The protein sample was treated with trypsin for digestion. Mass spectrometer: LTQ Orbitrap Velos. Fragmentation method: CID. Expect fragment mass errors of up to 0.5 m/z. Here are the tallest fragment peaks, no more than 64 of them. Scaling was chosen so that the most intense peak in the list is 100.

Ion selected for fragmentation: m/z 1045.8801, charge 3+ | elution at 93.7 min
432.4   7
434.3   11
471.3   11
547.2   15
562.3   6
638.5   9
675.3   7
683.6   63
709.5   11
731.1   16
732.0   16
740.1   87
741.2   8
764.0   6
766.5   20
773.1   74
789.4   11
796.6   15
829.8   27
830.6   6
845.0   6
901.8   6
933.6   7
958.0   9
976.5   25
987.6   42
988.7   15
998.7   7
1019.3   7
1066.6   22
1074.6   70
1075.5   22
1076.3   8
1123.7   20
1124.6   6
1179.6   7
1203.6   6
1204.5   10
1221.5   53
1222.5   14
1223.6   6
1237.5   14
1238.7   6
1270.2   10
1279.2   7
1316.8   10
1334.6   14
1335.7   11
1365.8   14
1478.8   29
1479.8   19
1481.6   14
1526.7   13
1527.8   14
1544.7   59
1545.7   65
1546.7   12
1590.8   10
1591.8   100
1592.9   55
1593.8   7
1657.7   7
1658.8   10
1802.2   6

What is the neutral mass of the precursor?
Multiplying (m/z − 1.00728) by 3 gives a neutral mass of 3134.618 Da.

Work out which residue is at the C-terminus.
Arginine, R.

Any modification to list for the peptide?
Yes, this peptide has an iTRAQ 8-plex tag on the N-terminus and oxidation on M16.

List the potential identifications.
  [iTRAQ8plex]-EFGAGPLFNQILPLLM[Oxidation]SPTLEDQER | secure, 99%

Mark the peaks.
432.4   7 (?)
434.3   11 (b1)
471.3   11 (?)
547.2   15 (y4)
562.3   6 (b8^2)
638.5   9 (b3)
675.3   7 (?)
683.6   63 (b10^2)
709.5   11 (b4)
731.1   16 (?)
732.0   16 (?)
740.1   87 (b11^2)
741.2   8 (?)
764.0   6 (y13-H2O^2)
766.5   20 (b5)
773.1   74 (y13^2)
789.4   11 (y6)
796.6   15 (b12^2)
829.8   27 (y14^2)
830.6   6 (?)
845.0   6 (b13^2)
901.8   6 (b14^2)
933.6   7 (?)
958.0   9 (b15^2)
976.5   25 (b7)
987.6   42 (y8)
988.7   15 (y8+i)
998.7   7 (?)
1019.3   7 (?)
1066.6   22 (?)
1074.6   70 (y9)
1075.5   22 (y9+i)
1076.3   8 (?)
1123.7   20 (b8 or b18^2)
1124.6   6 (?)
1179.6   7 (?)
1203.6   6 (y10-H2O)
1204.5   10 (y10-NH3)
1221.5   53 (y10)
1222.5   14 (y10+i)
1223.6   6 (?)
1237.5   14 (b9)
1238.7   6 (?)
1270.2   10 (?)
1279.2   7 (?)
1316.8   10 (?)
1334.6   14 (y11)
1335.7   11 (y11+i)
1365.8   14 (b10)
1478.8   29 (b11)
1479.8   19 (b11+i)
1481.6   14 (b24^2)
1526.7   13 (y13-H2O)
1527.8   14 (?)
1544.7   59 (y13)
1545.7   65 (y13+i)
1546.7   12 (?)
1590.8   10 (?)
1591.8   100 (b12)
1592.9   55 (b12+i)
1593.8   7 (?)
1657.7   7 (y14)
1658.8   10 (?)
1802.2   6 (b14)

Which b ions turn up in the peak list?
b1, b3, b4, b5, b7, b8, b9, b10, b11, b12, b13, b14, b15 and b24.